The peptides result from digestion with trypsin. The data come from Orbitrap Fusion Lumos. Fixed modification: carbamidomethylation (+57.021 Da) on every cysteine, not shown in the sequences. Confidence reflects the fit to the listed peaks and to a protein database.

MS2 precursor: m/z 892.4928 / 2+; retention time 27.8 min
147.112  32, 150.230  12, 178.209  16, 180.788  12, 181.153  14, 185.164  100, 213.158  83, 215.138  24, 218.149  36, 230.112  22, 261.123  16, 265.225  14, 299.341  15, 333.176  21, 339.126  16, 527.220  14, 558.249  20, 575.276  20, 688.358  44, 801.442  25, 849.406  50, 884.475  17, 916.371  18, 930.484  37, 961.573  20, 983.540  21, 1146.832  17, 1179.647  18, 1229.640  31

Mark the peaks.
147.11 -> y1; 218.15 -> y2; 333.18 -> y3; 575.28 -> y5; 688.36 -> y6; 801.44 -> y7; 930.48 -> y8; 1229.64 -> y11; 213.16 -> b2; 983.54 -> b9; 558.25 -> y5-NH3; 185.16 -> a2; 215.14 -> int IT; 230.11 -> int TQ

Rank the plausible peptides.
LVITQNGKEILNQDAK (confident)

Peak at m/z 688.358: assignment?
That peak, m/z 688.358, is y6: the last 6 residues (LNQDAK), charge 1+.

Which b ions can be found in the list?
b2 and b9.

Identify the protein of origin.
Uncharacterized protein (Fjoh_0998, A5FL81), residues 233 to 248.